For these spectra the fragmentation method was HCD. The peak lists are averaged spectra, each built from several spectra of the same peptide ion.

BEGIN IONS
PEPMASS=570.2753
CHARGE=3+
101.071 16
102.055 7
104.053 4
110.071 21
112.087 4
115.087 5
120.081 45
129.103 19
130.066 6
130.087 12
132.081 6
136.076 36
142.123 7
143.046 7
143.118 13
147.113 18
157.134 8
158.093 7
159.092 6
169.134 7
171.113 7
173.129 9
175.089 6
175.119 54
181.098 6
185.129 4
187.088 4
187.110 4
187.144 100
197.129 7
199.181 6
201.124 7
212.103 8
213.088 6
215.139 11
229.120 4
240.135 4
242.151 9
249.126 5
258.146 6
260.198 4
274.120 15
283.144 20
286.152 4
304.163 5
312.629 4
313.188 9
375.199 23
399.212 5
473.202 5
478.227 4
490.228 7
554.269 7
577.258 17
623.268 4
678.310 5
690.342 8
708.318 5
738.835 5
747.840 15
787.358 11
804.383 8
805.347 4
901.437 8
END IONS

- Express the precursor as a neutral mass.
  1707.804 Da, found by subtracting 1.00728 from the m/z and multiplying the difference by 3.

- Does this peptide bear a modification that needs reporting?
  Yes, the following: a sodium ion in place of a proton on D6.

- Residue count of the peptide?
  16 residues.

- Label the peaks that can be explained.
  y1 at 175.119 | y2 at 304.163 | y3 at 375.199 | y4 at 490.228 | y5 at 577.258 | y6 at 690.342 | y7 at 804.383 | y8 at 901.437 | y14++ at 747.840 | b2 at 215.139 | y1-NH3 at 158.093 | y2-H2O at 286.152 | y4-NH3 at 473.202 | y7-NH3 at 787.358 | y14-H2O++ at 738.835 | b2-H2O at 197.129 | a2 at 187.144 | int(AL-CO) at 157.134 | int(IS-CO) at 173.129 | int(AL) at 185.129 | int(IS) at 201.124 | int(PN) at 212.103 | int(ISG-H2O) at 240.135 | int(ISG) at 258.146 | imm Q at 101.071 | imm E at 102.055 | imm R-NH3 at 112.087

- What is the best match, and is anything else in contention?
  TISGQDALPNISDAER with a sodium ion in place of a proton (+21.982 Da); the site is not settled
Assignment confidence: 99%

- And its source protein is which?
  Bifunctional aspartokinase/homoserine dehydrogenase 1 (thrA, P00561), residues 54 to 69.